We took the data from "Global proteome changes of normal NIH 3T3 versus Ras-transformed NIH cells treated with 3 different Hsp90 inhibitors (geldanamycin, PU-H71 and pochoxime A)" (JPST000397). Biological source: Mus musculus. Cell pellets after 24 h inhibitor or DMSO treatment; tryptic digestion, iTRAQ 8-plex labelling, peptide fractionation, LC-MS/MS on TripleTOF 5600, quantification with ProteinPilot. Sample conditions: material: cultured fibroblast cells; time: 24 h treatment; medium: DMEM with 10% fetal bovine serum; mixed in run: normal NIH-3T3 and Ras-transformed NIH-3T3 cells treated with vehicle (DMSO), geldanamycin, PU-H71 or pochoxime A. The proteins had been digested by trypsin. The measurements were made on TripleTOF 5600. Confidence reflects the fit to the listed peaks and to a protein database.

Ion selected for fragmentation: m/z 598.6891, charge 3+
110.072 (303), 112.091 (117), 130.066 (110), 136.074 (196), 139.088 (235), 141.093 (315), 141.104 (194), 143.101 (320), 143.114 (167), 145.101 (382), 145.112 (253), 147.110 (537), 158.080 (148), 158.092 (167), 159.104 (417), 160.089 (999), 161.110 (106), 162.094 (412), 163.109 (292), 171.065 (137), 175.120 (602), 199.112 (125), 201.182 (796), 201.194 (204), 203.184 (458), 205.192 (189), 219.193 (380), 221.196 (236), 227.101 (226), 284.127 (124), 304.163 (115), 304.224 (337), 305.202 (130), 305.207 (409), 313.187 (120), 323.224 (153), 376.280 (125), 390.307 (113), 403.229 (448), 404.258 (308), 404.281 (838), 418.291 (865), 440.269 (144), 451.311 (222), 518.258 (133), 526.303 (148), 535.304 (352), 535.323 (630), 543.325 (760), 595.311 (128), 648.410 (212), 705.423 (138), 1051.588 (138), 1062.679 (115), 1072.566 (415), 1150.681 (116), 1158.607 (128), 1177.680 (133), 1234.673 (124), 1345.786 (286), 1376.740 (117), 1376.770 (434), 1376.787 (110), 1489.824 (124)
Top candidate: (itraq8)-LPEVTK(itraq8)DVER 0.99
Precursor mass error: -3.0 ppm | Intensity explained: 18% | Bond coverage: 7 of 9 | Measured neutral mass: 1793.045 Da | Order taken from the database: P2-E3, T5-K6
Ion assignments: 175.12 -> y1; 304.16 -> y2; 403.23 -> y3; 518.26 -> y4; 1051.59 -> y6; 526.30 -> y6++; 1150.68 -> y7; 1376.77 -> y9; 418.29 -> b1; 158.09 -> y1-NH3; 390.31 -> a1